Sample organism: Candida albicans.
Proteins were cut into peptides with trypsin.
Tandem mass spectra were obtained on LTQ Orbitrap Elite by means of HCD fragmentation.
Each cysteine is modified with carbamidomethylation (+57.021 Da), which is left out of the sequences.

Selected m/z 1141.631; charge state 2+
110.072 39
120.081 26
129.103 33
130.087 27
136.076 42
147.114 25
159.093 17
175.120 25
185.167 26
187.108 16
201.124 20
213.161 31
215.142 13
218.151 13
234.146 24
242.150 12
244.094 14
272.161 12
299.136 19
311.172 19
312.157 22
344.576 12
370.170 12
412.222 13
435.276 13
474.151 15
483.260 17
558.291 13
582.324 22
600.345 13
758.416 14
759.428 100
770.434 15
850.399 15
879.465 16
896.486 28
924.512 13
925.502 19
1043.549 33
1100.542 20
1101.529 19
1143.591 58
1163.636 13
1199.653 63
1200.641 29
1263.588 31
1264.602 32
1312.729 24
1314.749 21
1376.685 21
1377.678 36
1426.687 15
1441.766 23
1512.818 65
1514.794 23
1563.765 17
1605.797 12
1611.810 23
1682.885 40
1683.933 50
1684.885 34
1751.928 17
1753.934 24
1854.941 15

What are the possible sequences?
* VLGSATAGIAEIGVFHPVDTISK (firm, 99%)

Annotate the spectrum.
110.07: imm. H
120.08: imm. F
129.10: y1-H2O
130.09: y1-NH3
147.11: y1
185.17: a2
201.12: int(IS)
213.16: b2
215.14: int(TI)
234.15: y2
242.15: int(AGI)
312.16: int(PVD)
582.32: b7-H2O
600.35: b7
759.43: y7
770.43: b9
879.47: y8-NH3
896.49: y8
1043.55: y9
1199.65: y11
1312.73: y12
1441.77: y13
1512.82: y14
1682.89: y16
1753.93: y17